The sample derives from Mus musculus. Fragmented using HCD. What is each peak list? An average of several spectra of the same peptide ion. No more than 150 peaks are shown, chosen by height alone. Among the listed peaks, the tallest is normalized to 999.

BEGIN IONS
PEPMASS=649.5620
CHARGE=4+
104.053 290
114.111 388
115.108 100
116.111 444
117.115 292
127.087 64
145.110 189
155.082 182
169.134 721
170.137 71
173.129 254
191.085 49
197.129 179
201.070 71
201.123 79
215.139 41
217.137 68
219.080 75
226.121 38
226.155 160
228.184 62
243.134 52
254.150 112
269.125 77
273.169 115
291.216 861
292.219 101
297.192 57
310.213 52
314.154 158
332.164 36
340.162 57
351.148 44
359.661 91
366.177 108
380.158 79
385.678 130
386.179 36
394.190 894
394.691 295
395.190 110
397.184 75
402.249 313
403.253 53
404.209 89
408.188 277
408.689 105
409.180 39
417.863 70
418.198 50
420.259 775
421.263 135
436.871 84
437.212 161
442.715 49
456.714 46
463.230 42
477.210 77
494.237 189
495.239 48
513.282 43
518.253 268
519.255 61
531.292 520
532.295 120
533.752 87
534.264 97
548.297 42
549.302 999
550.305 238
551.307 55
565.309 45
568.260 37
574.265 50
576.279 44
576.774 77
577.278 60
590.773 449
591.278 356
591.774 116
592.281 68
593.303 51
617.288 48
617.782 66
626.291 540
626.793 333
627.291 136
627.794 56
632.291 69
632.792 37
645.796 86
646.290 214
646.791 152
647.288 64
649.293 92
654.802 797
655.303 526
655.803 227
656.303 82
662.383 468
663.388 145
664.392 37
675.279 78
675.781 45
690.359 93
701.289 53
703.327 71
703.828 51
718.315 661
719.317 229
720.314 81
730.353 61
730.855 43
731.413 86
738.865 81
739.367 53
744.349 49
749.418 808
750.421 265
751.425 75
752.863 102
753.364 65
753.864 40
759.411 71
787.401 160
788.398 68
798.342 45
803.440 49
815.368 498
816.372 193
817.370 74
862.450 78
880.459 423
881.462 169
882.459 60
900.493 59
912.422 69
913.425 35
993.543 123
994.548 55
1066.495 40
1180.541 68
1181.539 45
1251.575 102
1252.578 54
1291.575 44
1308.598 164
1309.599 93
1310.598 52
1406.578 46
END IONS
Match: [iTRAQ4plex]-QMNMS[Phospho]PPPGNAGPVIMSLEEK[iTRAQ4plex] (0.99)
Mods: an iTRAQ 4-plex tag on the N-terminus, phosphorylation on S5 and an iTRAQ 4-plex tag on K21
Monoisotopic mass: 2594.2188 Da
Bond coverage: 11 of 20
Species: Mus musculus
Fragment assignments: Imm-M = 104.053; reporter = 114.111; reporter = 115.108; reporter = 116.111; reporter = 117.115; int. PG-28 = 127.087; cleaved tag = 145.110; int. PG = 155.082; int. PV-28 = 169.134; int. PV-28 isotope = 170.137; int. SL-28 = 173.129; int. MS-28 = 191.085; int. PV = 197.129; int. MS-18 = 201.070; int. SL = 201.123; int. LE-28 = 215.139; int. MS = 219.080; int. AGP = 226.121; int. LE = 243.134; int. GPV = 254.150; int. PGN = 269.125; b(1) = 273.169; y(1) = 291.216; y(1) isotope = 292.219; int. PVI = 310.213; int. IMS-18 = 314.154; int. IMS = 332.164; int. PGNA = 340.162; int. PPGN = 366.177; int. PGNAG = 397.184; y(2)-18 = 402.249; y(2)-18 isotope = 403.253; b(2) = 404.209; y(2) = 420.259; y(2) isotope = 421.263; int. PPGNA = 437.212; int. PPPGN = 463.230; int. PPGNAG = 494.237; int. PPGNAG isotope = 495.239; b(3) = 518.253; b(3) isotope = 519.255; y(3)-18 = 531.292; y(3)-18 isotope = 532.295; int. PPPGNA = 534.264; y(3) = 549.302; y(3) isotope = 550.305; y(3) 2nd isotope = 551.307; y(4) = 662.383; y(4) isotope = 663.388; y(4) 2nd isotope = 664.392; b(5)-98 = 718.315; b(5)-98 isotope = 719.317; b(5)-98 2nd isotope = 720.314; y(5)-18 = 731.413; y(5) = 749.418; y(5) isotope = 750.421; y(5) 2nd isotope = 751.425; b(6)-98 = 815.368; b(6)-98 isotope = 816.372; b(6)-98 2nd isotope = 817.370; y(6)-18 = 862.450; y(6) = 880.459; y(6) isotope = 881.462; y(6) 2nd isotope = 882.459; b(7)-98 = 912.422; b(7)-98 isotope = 913.425; y(7) = 993.543; y(7) isotope = 994.548; b(9)-98 = 1066.495; b(10)-98 = 1180.541; b(10)-98 isotope = 1181.539; b(11)-98 = 1251.575; b(11)-98 isotope = 1252.578; b(12)-98 = 1308.598; b(12)-98 isotope = 1309.599; b(12)-98 2nd isotope = 1310.598; b(12) = 1406.578